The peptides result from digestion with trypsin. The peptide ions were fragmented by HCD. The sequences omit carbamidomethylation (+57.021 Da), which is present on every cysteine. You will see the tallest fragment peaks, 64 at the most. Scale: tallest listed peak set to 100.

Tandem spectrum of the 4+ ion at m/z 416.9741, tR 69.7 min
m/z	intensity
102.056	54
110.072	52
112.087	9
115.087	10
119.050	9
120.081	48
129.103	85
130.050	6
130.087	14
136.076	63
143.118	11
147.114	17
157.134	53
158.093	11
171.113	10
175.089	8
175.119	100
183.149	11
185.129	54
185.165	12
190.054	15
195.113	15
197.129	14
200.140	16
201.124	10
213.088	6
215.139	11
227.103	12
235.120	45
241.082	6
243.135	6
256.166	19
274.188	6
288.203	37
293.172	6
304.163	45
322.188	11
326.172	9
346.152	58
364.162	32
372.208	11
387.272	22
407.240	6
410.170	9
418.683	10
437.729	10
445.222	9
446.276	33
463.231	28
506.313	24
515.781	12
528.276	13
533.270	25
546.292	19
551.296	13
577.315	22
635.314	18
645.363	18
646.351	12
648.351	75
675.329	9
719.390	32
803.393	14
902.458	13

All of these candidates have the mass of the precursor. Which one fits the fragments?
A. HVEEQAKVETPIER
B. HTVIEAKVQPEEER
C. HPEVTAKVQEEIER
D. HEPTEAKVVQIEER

HPEVTAKVQEEIER, candidate C. Count of matched b and y ions: 2 for A, 3 for B, 12 for C and 4 for D.

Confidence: confident
Annotated peaks:
ion	m/z
E immonium	102.056
H immonium	110.072
R-NH3 immonium	112.087
y1-NH3	158.093
y1	175.119
b2	235.120
y2	304.163
internal PEV	326.172
b3-H2O	346.152
b3	364.162
b4-H2O	445.222
b4	463.231
y8++	515.781
y4-H2O	528.276
y4	546.292
y9++	551.296
b6	635.314
y5	675.329
y6	803.393
y7	902.458